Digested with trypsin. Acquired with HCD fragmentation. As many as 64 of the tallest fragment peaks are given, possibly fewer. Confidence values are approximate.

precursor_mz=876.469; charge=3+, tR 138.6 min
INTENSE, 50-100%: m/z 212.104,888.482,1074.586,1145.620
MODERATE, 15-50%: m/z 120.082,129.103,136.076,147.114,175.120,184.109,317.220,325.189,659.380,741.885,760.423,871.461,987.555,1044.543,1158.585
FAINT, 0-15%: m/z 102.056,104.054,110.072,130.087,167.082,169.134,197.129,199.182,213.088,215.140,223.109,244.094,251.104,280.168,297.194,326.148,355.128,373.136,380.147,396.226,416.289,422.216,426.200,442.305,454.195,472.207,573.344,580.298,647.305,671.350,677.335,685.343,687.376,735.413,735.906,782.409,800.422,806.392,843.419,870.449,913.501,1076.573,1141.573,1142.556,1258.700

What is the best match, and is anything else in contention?
EENVKTVLMNPNIASVQTNEVGLK
Confidence: confident, 99%
Lower-ranked matches: none

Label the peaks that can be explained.
  147.114 y1
  317.220 y3
  416.289 y4
  659.380 y6
  760.423 y7
  888.482 y8
  987.555 y9
  1074.586 y10
  1145.620 y11
  1258.700 y12
  735.413 y14²⁺
  373.136 b3
  472.207 b4
  800.422 b7
  913.501 b8
  1044.543 b9
  1158.585 b10
  685.343 b12²⁺
  741.885 b13²⁺
  870.449 b16²⁺
  129.103 y1-H2O
  130.087 y1-NH3
  871.461 y8-NH3
  355.128 b3-H2O
  454.195 b4-H2O
  782.409 b7-H2O
  1141.573 b10-NH3
  102.056 a1
  184.109 int. NP-CO
  212.104 int. NP
  244.094 int. EN
  325.189 int. PNI
  326.148 int. NPN
  396.226 int. PNIA
  442.305 int. KTVL
  104.054 imm. M